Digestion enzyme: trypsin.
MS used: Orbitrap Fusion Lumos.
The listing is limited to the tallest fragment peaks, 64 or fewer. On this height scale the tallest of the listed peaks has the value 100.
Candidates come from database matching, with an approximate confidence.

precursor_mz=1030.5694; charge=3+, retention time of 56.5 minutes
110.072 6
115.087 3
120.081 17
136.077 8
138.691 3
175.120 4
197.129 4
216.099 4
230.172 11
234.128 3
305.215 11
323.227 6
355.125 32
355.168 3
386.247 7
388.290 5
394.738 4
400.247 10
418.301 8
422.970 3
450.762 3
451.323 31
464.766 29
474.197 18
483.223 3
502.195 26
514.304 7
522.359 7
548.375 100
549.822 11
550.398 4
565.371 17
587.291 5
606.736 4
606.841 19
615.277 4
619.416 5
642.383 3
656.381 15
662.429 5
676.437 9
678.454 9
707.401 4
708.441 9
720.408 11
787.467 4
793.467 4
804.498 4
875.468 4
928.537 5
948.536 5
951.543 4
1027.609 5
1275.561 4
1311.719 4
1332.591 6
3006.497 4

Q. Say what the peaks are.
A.
| m/z | ion |
|---|---|
| 548.375 | y2 |
| 451.323 | y1 |
| 464.766 | b5++ |
| 606.841 | b8++ |
| 565.371 | b2 |
| 120.081 | imm(F) |
| 656.381 | b9++ |
| 720.408 | b10++ |
| 305.215 | tag ion |
| 549.822 | b7++ |
| 400.247 | b4++ |
| 418.301 | b1 |
| 514.304 | b6++ |
| 110.072 | imm(H) |
| 928.537 | b5 |
| 948.536 | y6 |
| 1027.609 | b6 |
| 662.429 | b3 |
| 197.129 | PV internal |
| 1311.719 | b9 |

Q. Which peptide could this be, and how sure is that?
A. [TMTpro]-LFPHEVANVQPVLDMFTGQNPK[TMTpro]
Assignment confidence: 98%
Other possibilities: none